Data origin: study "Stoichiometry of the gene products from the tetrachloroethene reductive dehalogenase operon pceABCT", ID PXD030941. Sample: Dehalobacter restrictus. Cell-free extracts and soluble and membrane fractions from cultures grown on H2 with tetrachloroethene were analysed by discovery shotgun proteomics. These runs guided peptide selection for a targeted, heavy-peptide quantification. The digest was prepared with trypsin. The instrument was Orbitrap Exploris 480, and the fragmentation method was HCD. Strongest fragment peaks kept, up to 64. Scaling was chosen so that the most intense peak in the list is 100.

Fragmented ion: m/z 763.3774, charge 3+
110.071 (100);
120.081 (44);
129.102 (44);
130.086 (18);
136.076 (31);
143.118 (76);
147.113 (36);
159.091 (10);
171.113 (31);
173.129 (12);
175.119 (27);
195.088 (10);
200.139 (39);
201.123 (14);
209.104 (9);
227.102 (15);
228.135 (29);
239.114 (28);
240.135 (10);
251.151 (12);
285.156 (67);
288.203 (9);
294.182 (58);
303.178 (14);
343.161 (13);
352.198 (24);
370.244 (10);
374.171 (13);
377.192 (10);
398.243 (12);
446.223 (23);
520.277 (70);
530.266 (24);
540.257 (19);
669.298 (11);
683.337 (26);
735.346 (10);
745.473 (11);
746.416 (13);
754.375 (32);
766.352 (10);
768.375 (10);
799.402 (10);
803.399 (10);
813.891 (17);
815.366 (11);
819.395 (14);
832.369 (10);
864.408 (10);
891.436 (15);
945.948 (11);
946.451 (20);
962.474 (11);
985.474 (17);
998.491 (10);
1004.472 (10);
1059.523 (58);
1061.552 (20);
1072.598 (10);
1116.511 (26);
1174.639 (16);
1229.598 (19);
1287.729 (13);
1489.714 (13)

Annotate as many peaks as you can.
y1+ +K	147.113
y2+ +F	294.182
y4+ +PE	520.277
y5+ +Y	683.337
y6+ +A	754.375
y7+ +H	891.436
y7++	446.223
y8+ +A	962.474
y9+ +P	1059.523
y9++	530.266
y13+	1489.714
y14++ +H	813.891
y15++ +T	864.408
y16++ +Y	945.948
b2+ +GI	171.113
b3+ +N	285.156
b4+ +I	398.243
b9+	985.474
b10+ +M	1116.511
b11+ +L	1229.598
b15++	803.399
y1-H2O+	129.102
y1-NH3+	130.086
a2+	143.118
a4+	370.244
HG internal	195.088
IN-CO internal	200.139
AH internal	209.104
PE internal	227.102
IN internal	228.135
TH internal	239.114
PEF internal	374.171
PAHA internal	377.192
PAHAY internal	540.257
Imm-H	110.071
Imm-F	120.081
Imm-Y	136.076
y16++ iso1	946.451

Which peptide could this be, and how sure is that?
GINIYTHGEMLPAHAYPEFK
P(correct): 99%

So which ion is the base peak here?
The identity of the m/z 110.071 peak is Imm-H: the immonium ion of histidine.

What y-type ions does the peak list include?
y1, y2, y4, y5, y6, y7, y8, y9, y13, y14, y15 and y16.